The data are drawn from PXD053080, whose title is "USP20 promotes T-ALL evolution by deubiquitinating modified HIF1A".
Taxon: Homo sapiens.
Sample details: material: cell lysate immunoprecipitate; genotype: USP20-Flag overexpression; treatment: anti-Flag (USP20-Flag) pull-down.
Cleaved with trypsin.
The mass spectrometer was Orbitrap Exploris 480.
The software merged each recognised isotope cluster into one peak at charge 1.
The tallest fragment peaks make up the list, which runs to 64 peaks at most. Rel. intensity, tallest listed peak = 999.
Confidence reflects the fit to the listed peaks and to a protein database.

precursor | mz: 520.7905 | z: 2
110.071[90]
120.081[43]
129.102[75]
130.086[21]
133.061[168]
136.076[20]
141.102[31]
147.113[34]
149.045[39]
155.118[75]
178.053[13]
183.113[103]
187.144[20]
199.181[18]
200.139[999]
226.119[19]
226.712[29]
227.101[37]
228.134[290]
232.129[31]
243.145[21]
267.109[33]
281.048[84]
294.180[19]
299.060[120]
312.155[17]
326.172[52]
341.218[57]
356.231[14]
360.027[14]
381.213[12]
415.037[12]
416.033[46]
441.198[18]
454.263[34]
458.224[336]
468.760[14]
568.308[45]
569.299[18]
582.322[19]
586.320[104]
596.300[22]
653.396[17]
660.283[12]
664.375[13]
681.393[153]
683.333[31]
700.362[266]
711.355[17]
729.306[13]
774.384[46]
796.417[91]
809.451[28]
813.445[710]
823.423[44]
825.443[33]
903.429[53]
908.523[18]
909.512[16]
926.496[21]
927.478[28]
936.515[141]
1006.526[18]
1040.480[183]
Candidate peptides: {"NILNKPEVN": "very strong"}
Molecular formula: C45H77N13O15; Calculated mass: 1039.5662 Da; Precursor error: +0.2 ppm; Neutral mass: 1039.566 Da; Peptide ends: one end was not made by the enzyme
Ions assigned:
133.06  y1
200.14  a2
227.10  int(PE)
228.13  b2
232.13  y2
243.15  int(NK)
326.17  int(PEV)
341.22  b3
356.23  int(LNK)
441.20  y4-NH3
454.26  int(KPEV)
458.22  y4
568.31  y5-H2O
586.32  y5
683.33  y6-NH3
700.36  y6
796.42  y7-NH3
809.45  b7
813.45  y7
908.52  b8
909.51  y8-NH3